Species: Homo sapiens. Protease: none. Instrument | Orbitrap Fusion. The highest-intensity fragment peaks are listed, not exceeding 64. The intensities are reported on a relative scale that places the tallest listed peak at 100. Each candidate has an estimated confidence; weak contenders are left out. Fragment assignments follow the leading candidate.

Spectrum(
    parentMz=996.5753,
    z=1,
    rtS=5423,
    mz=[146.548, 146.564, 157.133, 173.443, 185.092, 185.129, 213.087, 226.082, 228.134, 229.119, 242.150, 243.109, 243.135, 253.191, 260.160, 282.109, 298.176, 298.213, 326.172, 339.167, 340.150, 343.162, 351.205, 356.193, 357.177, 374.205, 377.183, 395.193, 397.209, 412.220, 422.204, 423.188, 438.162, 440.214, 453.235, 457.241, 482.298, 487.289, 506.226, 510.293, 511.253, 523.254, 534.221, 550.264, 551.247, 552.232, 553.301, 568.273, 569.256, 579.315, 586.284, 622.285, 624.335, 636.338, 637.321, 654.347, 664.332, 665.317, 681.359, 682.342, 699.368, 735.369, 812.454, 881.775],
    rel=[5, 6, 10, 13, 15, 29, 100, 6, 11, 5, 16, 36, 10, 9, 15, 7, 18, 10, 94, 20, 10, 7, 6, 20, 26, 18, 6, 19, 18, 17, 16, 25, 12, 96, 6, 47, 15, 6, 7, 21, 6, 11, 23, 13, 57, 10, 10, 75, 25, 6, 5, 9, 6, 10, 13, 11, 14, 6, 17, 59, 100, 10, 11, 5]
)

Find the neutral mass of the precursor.
(m/z − 1.00728) × 1 = 995.568 Da.

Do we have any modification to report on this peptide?
None to report.

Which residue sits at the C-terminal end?
L/I (leucine or isoleucine).

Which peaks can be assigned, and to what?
{"699.368": "y6+", "440.214": "internal PDLN", "326.172": "internal IPD", "568.273": "internal PDLNQ", "682.342": "y6-NH3+", "185.129": "b2+", "510.293": "b5+", "356.193": "y3-H2O+", "374.205": "y3+", "681.359": "y6-H2O+", "242.150": "y2-H2O+", "260.160": "y2+", "482.298": "a5+", "812.454": "y7+", "298.213": "b3+", "157.133": "a2+", "343.162": "internal DLN", "487.289": "y4+"}

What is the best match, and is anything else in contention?
#1 ALIPDLNQI - 99%

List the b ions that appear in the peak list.
b2, b3 and b5.